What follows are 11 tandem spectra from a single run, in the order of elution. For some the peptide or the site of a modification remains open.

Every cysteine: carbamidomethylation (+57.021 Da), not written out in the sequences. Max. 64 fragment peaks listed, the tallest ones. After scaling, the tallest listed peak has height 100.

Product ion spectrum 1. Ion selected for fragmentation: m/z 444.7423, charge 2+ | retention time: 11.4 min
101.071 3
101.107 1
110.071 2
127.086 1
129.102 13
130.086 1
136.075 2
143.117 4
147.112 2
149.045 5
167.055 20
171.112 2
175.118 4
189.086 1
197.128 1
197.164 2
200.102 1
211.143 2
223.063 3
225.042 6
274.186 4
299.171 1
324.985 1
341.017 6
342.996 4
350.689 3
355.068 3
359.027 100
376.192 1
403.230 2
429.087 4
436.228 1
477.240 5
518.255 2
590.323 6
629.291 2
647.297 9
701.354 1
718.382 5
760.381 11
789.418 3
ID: KLEDEVR - medium, 70%; or KIEDEVR - very low, 15%
Leucine and isoleucine cannot be told apart here.
Peak annotations for the first candidate: 101.107 is a1; 175.118 is y1; 274.186 is y2; 403.230 is y3; 436.228 is precursor-NH3²⁺; 518.255 is y4; 629.291 is y5-H2O; 647.297 is y5; 760.381 is y6

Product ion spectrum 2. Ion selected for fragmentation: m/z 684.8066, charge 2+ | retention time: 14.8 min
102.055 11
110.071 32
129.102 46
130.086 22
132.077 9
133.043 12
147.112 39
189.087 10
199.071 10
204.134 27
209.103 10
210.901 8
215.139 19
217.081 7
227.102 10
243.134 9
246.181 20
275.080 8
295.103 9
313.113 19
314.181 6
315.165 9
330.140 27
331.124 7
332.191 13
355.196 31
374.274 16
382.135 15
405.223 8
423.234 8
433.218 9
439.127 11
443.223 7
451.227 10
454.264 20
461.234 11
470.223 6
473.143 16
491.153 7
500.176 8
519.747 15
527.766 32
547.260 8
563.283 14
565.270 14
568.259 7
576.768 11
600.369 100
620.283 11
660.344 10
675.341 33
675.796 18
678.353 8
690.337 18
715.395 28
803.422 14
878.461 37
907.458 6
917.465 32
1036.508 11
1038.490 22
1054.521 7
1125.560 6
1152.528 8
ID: ESNCYDPEKVK - high, 99%
Chemical formula: C57H89N15O22S | Precursor error: -3.0 ppm
Peak annotations: 102.055 is a1; 129.102 is y1-H2O; 130.086 is y1-NH3; 133.043 is immonium C(cam); 147.112 is y1; 189.087 is a2; 199.071 is b2-H2O; 217.081 is b2; 227.102 is int(PE); 246.181 is y2; 275.080 is int(NC); 313.113 is b3-H2O; 331.124 is b3; 355.196 is int(PEK); 374.274 is y3; 439.127 is int(CYD); 454.264 is int(PEKV); 470.223 is int(DPEK); 473.143 is b4-H2O; 491.153 is b4; 519.747 is y8²⁺; 568.259 is y9-NH3²⁺; 576.768 is y9²⁺; 600.369 is y5; 620.283 is y10²⁺; 675.796 is precursor-H2O²⁺; 715.395 is y6; 878.461 is y7; 1038.490 is y8; 1152.528 is y9

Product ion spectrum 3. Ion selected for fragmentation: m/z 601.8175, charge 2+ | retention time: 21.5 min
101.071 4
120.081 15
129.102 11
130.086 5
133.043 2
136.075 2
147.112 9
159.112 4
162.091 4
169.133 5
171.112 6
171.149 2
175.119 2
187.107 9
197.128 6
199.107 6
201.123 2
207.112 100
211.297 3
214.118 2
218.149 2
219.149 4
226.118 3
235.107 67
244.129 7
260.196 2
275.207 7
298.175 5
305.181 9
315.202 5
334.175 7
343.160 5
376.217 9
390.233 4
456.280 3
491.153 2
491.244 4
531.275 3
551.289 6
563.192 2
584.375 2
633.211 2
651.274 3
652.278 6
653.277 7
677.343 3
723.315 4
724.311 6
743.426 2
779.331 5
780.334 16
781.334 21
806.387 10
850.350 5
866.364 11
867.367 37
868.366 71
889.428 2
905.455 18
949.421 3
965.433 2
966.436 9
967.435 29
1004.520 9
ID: TPVVEENVTSK - fairly high, 90%
Chemical formula: C51H87N13O20 | Precursor error: +1.2 ppm
Peak annotations: 129.102 is y1-H2O; 130.086 is y1-NH3; 147.112 is y1; 171.112 is a2; 199.107 is b2; 298.175 is b3; 531.275 is y5-NH3; 551.289 is y10²⁺; 677.343 is y6; 806.387 is y7; 905.455 is y8; 1004.520 is y9
Likely co-fragmented peptide: SFVSGACDASAK, 2+, precursor 600.27. Ions: 218.149 is y2; 235.107 is b2; 305.181 is y3; 334.175 is b3; 376.217 is y4; 491.244 is y5; 651.274 is y6; 779.331 is y8; 866.364 is y9; 965.433 is y10

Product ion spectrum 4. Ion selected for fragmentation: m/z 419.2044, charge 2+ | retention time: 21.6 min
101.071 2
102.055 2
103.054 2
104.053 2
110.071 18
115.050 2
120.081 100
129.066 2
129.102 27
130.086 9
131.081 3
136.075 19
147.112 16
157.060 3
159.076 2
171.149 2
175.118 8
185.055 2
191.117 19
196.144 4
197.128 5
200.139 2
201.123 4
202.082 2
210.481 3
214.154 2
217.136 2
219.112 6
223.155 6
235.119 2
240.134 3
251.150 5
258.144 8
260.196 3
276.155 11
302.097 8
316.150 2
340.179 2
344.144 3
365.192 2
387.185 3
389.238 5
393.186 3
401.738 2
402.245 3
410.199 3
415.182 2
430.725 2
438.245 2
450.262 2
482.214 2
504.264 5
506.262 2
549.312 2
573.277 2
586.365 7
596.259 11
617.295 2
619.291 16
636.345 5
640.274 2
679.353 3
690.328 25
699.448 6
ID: FADDIEK - high, 99%
Chemical formula: C37H56N8O14 | Precursor error: +3.2 ppm
Peak annotations: 102.055 is immonium E; 120.081 is immonium F; 129.102 is y1-H2O; 130.086 is y1-NH3; 147.112 is y1; 191.117 is a2; 219.112 is b2; 258.144 is y2-H2O; 276.155 is y2; 302.097 is int(ADD); 344.144 is int(DDI); 389.238 is y3; 410.199 is precursor-H2O²⁺; 415.182 is int(ADDI); 504.264 is y4; 619.291 is y5; 690.328 is y6

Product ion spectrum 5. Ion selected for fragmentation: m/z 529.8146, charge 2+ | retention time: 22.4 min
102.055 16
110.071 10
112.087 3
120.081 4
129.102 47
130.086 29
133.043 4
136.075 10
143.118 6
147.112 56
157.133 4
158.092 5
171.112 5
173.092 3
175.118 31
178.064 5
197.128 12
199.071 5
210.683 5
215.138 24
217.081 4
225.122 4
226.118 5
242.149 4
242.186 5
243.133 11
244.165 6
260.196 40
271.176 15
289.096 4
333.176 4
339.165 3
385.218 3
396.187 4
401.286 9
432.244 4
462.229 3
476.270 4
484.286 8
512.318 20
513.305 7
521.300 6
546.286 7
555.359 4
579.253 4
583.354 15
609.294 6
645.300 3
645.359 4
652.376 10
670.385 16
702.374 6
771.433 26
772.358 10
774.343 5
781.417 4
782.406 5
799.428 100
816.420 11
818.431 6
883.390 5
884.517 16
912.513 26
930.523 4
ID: RVEVVSELK - high, 99%
Chemical formula: C46H83N13O15 | Precursor error: +1.4 ppm
Peak annotations: 102.055 is immonium E; 112.087 is immonium R-NH3; 129.102 is y1-H2O; 130.086 is y1-NH3; 147.112 is y1; 199.071 is int(SE-H2O); 215.138 is int(EL-CO); 217.081 is int(SE); 225.122 is int(EL-H2O); 242.186 is y2-H2O; 243.133 is int(EL); 260.196 is y2; 385.218 is b3; 476.270 is y4; 484.286 is b4; 521.300 is precursor-NH3²⁺; 555.359 is a5; 583.354 is b5; 652.376 is b6-H2O; 670.385 is b6; 771.433 is a7; 781.417 is b7-H2O; 782.406 is b7-NH3; 799.428 is b7; 884.517 is a8; 912.513 is b8

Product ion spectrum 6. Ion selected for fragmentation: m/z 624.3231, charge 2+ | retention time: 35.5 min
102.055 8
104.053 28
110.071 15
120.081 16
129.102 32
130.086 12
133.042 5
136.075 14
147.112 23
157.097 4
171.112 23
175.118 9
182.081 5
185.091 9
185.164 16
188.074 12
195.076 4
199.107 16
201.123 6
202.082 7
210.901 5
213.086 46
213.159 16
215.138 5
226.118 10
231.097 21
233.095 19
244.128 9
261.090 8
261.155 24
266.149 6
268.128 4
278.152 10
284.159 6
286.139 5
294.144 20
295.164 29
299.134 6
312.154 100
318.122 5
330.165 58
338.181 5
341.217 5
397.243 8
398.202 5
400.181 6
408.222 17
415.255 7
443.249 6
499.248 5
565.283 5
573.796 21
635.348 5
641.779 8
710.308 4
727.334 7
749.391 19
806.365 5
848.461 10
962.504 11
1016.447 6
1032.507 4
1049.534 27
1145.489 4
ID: TPSNVNNLFNK - high, 99%
Chemical formula: C54H86N16O18 | Precursor error: +0.8 ppm
Peak annotations: 120.081 is immonium F; 129.102 is y1-H2O; 130.086 is y1-NH3; 147.112 is y1; 171.112 is a2; 199.107 is b2; 244.128 is y2-NH3; 261.155 is y2; 268.128 is b3-H2O; 286.139 is b3; 299.134 is int(PSN); 398.202 is int(PSNV); 400.181 is b4; 408.222 is y3; 499.248 is b5; 565.283 is y10-NH3²⁺; 573.796 is y10²⁺; 635.348 is y5; 710.308 is b7-NH3; 727.334 is b7; 749.391 is y6; 848.461 is y7; 962.504 is y8; 1032.507 is y9-NH3; 1049.534 is y9

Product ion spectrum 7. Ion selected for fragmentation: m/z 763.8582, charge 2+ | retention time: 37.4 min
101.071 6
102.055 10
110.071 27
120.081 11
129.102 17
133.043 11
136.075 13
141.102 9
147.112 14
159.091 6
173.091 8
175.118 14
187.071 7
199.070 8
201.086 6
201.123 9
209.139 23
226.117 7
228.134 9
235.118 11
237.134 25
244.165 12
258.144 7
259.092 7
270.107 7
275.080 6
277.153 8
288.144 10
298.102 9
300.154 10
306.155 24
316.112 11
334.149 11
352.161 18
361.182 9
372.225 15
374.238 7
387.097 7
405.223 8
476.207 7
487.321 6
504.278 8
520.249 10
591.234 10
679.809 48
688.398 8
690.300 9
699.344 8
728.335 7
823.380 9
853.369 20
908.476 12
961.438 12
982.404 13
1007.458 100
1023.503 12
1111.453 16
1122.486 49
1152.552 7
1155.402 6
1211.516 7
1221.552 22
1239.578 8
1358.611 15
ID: APHVDPECEGIFR - high, 99%
Chemical formula: C66H99N19O21S | Precursor error: +2.3 ppm
Peak annotations: 102.055 is immonium E; 110.071 is immonium H; 120.081 is immonium F; 133.043 is immonium C(cam); 141.102 is a2; 175.118 is y1; 187.071 is int(EG); 209.139 is int(HV-CO); 235.118 is int(PH); 237.134 is int(HV); 288.144 is b3-H2O; 300.154 is int(EGI); 306.155 is b3; 352.161 is int(HVD); 405.223 is b4; 520.249 is b5; 679.809 is y11²⁺; 728.335 is y12²⁺; 1007.458 is y8; 1122.486 is y9; 1221.552 is y10; 1358.611 is y11

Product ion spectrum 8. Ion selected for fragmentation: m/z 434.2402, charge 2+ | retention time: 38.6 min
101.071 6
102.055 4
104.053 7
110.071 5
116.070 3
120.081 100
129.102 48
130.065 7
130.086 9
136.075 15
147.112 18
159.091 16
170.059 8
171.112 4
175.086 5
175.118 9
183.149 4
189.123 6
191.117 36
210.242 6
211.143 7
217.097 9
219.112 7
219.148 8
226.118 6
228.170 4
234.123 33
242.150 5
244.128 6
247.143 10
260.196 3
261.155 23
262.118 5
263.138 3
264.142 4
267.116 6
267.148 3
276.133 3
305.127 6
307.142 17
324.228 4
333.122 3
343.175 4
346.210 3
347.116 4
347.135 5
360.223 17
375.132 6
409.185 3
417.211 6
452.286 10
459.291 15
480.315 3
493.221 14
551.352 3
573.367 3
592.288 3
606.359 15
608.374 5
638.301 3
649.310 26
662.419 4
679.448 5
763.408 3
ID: NFFVVNK - high, 99%
Chemical formula: C42H62N10O10 | Precursor error: +0.9 ppm
Peak annotations: 120.081 is immonium F; 129.102 is y1-H2O; 130.086 is y1-NH3; 147.112 is y1; 234.123 is a2; 244.128 is y2-NH3; 261.155 is y2; 262.118 is b2; 346.210 is int(FVV); 360.223 is y3; 409.185 is b3; 459.291 is y4; 606.359 is y5

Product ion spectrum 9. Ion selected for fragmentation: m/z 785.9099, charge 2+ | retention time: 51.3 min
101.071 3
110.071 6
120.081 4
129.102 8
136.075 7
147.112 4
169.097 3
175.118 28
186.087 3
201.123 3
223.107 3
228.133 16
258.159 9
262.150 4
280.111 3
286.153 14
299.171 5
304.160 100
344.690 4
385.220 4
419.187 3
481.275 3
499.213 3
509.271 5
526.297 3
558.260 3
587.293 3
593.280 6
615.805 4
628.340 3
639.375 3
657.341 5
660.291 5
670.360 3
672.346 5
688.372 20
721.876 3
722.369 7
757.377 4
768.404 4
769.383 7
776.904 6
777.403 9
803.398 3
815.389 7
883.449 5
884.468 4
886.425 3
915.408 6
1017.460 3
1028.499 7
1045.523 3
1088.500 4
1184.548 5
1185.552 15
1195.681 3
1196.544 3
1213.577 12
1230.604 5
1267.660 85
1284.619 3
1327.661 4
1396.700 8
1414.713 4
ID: AGVLGQLEDLRDER - high, 99%
Chemical formula: C65H111N21O24 | Precursor error: -3.7 ppm
Peak annotations: 101.071 is a2; 175.118 is y1; 186.087 is int(GQ); 228.133 is b3; 286.153 is y2-H2O; 299.171 is int(LGQ); 304.160 is y2; 385.220 is int(DLR); 419.187 is y3; 509.271 is b6-NH3; 526.297 is b6; 558.260 is y4-NH3; 587.293 is y9²⁺; 615.805 is y10²⁺; 639.375 is b7; 670.360 is y5-H2O; 672.346 is y11²⁺; 688.372 is y5; 721.876 is y12²⁺; 776.904 is precursor-H2O²⁺; 777.403 is precursor-NH3²⁺; 803.398 is y6; 883.449 is b9; 915.408 is y7-NH3; 1028.499 is y8-NH3; 1045.523 is y8; 1213.577 is y10-NH3; 1230.604 is y10; 1267.660 is b12; 1396.700 is b13

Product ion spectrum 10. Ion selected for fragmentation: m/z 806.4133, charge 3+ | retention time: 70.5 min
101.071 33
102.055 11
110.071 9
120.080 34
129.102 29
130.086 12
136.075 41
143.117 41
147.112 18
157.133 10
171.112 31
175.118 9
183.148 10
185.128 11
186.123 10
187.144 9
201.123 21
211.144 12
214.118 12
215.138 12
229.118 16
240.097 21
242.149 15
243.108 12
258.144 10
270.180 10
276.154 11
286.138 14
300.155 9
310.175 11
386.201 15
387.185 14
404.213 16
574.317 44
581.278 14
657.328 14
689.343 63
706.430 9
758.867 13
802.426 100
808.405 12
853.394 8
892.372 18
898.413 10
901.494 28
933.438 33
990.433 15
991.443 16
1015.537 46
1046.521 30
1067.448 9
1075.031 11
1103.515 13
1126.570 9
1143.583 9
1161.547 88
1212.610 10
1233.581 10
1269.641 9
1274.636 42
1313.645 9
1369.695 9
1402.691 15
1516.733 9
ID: GIVNYRDDIDLQNVIDGIQEK - high, 99%
Chemical formula: C104H169N29O37 | Precursor error: -2.2 ppm
Peak annotations: 101.071 is immonium Q; 102.055 is immonium E; 129.102 is y1-H2O; 130.086 is y1-NH3; 136.075 is immonium Y; 143.117 is a2; 147.112 is y1; 171.112 is b2; 186.123 is int(VN-CO); 201.123 is int(DI-CO); 214.118 is int(VN); 229.118 is int(DI); 242.149 is int(LQ); 243.108 is int(QN); 258.144 is y2-H2O; 270.180 is b3; 276.154 is y2; 286.138 is int(IDG); 386.201 is y3-H2O; 387.185 is y3-NH3; 404.213 is y3; 574.317 is y5; 581.278 is b10²⁺; 689.343 is y6; 758.867 is b13²⁺; 802.426 is y7; 808.405 is b14²⁺; 901.494 is y8; 933.438 is b8; 1015.537 is y9; 1046.521 is b9; 1126.570 is y10-NH3; 1161.547 is b10; 1274.636 is b11; 1402.691 is b12; 1516.733 is b13

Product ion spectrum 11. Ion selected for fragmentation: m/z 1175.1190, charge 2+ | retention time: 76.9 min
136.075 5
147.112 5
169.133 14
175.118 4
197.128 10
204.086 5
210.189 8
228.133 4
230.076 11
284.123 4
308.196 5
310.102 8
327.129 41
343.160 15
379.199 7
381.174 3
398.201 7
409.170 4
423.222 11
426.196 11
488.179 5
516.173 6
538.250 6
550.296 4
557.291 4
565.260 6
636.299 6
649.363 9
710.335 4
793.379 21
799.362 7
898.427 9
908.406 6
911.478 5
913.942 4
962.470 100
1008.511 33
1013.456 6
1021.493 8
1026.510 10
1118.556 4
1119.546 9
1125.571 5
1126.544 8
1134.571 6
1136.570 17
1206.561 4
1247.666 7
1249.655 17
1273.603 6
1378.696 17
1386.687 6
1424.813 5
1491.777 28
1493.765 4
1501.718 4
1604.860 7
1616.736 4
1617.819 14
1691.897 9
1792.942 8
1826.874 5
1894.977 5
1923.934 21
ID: LNDLTTSILEIQPFDVEFVR - high, 99%
Chemical formula: C107H169N25O34 | Precursor error: -1.2 ppm
Peak annotations: 175.118 is y1; 228.133 is b2; 343.160 is b3; 550.296 is y4; 557.291 is b5; 649.363 is y5; 1008.511 is y8; 1119.546 is y9-NH3; 1136.570 is y9; 1249.655 is y10; 1378.696 is y11; 1491.777 is y12; 1604.860 is y13; 1691.897 is y14; 1792.942 is y15

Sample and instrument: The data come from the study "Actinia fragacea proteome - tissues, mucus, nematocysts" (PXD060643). The origin of the sample is Actinia fragacea. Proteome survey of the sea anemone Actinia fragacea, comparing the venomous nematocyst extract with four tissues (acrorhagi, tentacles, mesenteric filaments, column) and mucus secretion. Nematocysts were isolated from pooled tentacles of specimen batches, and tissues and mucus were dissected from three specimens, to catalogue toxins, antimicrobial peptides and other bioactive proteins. Sample details: material: nematocysts; extract: SDT buffer protein extract, trypsin digest. The sample was digested using trypsin. Mass spectrometer: Q Exactive HF.